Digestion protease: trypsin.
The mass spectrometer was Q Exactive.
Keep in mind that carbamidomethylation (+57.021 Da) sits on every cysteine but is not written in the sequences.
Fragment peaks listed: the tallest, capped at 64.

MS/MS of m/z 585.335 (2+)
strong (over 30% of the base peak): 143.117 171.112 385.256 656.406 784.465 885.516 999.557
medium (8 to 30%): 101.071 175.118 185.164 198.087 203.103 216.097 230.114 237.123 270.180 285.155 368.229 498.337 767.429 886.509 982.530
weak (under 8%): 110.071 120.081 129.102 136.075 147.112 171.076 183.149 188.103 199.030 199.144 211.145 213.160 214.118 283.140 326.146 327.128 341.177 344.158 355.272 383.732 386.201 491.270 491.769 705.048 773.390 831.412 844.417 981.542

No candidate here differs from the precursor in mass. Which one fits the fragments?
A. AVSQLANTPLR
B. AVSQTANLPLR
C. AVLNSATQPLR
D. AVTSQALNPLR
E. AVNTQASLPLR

Option E.

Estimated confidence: 99%
Peak assignments: 656.406 y6, 143.117 a2, 784.465 y7, 385.256 y3, 999.557 y9, 885.516 y8, 171.112 b2, 175.118 y1, 216.097 NT internal, 368.229 y3-17, 982.530 y9-17, 285.155 b3, 198.087 NT-18 internal, 498.337 y4, 101.071 Imm-Q, 230.114 TQ internal, 188.103 NT-28 internal, 491.769 y9-17^2+, 183.149 LP-28 internal, 326.146 NTQ-18 internal, 386.201 b4, 981.542 y9-18, 383.732 y7-18^2+, 214.118 VN internal, 344.158 NTQ internal, 211.145 LP internal